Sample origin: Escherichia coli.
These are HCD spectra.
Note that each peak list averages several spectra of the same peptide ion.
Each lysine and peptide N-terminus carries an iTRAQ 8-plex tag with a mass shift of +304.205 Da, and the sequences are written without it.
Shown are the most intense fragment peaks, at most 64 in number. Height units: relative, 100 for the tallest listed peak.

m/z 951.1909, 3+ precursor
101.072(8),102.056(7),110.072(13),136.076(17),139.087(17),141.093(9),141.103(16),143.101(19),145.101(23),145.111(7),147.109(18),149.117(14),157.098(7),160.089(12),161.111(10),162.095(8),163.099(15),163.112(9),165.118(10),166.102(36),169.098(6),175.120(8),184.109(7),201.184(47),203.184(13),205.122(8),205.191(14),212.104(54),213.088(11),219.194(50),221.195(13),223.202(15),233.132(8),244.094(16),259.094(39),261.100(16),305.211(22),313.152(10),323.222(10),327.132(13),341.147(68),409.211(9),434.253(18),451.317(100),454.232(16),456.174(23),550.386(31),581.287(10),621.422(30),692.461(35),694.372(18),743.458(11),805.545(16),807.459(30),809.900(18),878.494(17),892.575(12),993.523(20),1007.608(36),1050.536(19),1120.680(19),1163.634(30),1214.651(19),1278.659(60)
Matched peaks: 102.056 E immonium, 244.094 ADG internal, 305.211 tag ion, 327.132 DPN internal, 341.147 PNE internal, 434.253 b(1), 451.317 y(1), 454.232 PNEL internal, 456.174 DPNE internal, 550.386 y(2), 581.287 b(2), 621.422 y(3), 692.461 y(4), 694.372 b(3), 743.458 b(4)-CH4SO, 805.545 y(5), 807.459 b(4), 878.494 b(5), 892.575 y(6), 993.523 b(6), 1007.608 y(7), 1050.536 b(7), 1120.680 y(8), 1163.634 b(8), 1214.651 b(9)-CH4SO, 1278.659 b(9)
First choice: EM(ox)LIADGIDPNELLN(deam)SLAAVK, very high, 99%
Modified residues: oxidation on M2 and deamidation on N15
Formula: C111[13C]14H211N29[15N]2O41S
Monoisotopic mass: 2850.5510 Da
From protein: DNA-binding protein H-NS (hns, P0ACF8)
Protein positions: 63-83
Residues whose order the peaks leave open: P10-L13